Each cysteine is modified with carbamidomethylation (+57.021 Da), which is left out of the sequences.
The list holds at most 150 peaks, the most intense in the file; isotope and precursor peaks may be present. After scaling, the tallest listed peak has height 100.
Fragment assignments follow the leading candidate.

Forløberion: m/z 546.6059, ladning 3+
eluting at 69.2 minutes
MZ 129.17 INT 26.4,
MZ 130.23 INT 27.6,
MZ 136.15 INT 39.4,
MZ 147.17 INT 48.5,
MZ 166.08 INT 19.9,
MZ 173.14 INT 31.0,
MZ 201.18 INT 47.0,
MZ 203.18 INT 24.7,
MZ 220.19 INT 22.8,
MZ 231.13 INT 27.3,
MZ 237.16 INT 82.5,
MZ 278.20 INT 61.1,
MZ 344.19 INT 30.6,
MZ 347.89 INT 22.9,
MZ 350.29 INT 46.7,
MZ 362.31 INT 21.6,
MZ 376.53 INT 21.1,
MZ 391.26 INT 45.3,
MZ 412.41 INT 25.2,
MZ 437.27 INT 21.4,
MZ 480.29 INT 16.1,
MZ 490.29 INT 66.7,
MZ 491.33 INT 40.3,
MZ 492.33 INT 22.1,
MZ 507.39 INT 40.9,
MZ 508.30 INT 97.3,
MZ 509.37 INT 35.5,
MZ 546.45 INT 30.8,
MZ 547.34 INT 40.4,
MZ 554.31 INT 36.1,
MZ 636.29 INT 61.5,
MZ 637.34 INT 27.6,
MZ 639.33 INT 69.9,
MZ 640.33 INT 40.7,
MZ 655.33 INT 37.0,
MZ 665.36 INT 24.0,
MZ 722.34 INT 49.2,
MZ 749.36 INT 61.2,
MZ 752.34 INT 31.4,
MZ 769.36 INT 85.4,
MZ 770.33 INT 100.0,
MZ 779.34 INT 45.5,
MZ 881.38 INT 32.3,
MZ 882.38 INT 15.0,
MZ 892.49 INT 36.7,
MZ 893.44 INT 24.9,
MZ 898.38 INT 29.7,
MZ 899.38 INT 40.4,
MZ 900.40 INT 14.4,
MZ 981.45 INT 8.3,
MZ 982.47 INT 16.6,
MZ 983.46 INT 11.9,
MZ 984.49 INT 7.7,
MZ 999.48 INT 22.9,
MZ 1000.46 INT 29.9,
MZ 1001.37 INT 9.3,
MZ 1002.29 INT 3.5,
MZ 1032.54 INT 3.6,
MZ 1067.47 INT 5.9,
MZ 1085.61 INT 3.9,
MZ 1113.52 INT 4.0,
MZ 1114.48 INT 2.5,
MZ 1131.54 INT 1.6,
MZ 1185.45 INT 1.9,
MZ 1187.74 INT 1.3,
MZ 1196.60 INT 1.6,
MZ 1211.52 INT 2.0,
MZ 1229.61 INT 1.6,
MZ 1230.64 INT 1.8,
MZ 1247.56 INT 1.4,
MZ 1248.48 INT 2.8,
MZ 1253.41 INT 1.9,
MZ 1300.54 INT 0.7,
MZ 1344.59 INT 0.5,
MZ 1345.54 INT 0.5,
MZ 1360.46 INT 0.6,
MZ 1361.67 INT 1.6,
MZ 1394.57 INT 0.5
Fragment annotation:
- y1-H2O, 129.17
- imm Y, 136.15
- y1, 147.17
- b2, 237.16
- y2, 278.20
- b3, 350.29
- y3, 391.26
- b4, 437.27
- a5, 480.29
- b5-H2O, 490.29
- b5, 508.30
- b5+i, 509.37
- y4, 554.31
- b6, 639.33
- y5, 655.33
- y6, 769.36
- y13^2, 770.33
- y7, 898.38
- y8-H2O, 981.45
- y8-NH3, 982.47
- y8, 999.48
- b10-NH3, 1067.47
- y9-NH3, 1113.52
- y9-NH3+i, 1114.48
- b11, 1247.56
Best hit: VHLSAMTENTYLMK - confident
Elemental formula: C71H116N18O22S2
Calculated monoisotopic mass: 1636.7953 Da
Intensity explained: 48%
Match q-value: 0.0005
Protein: Vitellogenin 5 precursor (vtg5, A0A8M1N6R0)
Observed mass: 1636.796 Da

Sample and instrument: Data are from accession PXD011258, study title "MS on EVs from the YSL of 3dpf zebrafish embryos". The sample comes from Danio rerio. Peptides were produced with trypsin as the protease. Acquisition: HCD on LTQ Orbitrap. MS2 resolution: low (0.5 m/z tolerance).